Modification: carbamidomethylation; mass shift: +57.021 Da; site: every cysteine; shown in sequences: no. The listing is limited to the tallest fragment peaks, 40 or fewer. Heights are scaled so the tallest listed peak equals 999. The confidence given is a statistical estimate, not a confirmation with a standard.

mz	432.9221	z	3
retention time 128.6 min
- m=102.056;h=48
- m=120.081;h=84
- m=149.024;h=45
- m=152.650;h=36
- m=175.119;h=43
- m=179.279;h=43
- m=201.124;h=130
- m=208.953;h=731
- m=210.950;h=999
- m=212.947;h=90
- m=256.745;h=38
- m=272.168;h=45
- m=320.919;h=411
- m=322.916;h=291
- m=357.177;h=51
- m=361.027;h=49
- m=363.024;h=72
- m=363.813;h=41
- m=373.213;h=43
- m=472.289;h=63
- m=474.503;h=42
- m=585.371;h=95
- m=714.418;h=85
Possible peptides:
1) DLAGLIELVTPR (weak)
2) DLAGLIEIVTPR (weak)
Measured neutral mass: 1295.744 Da
Peak identities for the first candidate:
| m/z | ion |
|---|---|
| 102.056 | imm E |
| 175.119 | y1 |
| 201.124 | a2 |
| 272.168 | y2 |
| 357.177 | b4 |
| 373.213 | y3 |
| 472.289 | y4 |
| 585.371 | y5 |
| 714.418 | y6 |

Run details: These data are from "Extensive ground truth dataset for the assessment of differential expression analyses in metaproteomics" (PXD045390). The protease used was trypsin. Fragment spectra were generated by HCD and measured on Orbitrap Exploris 480.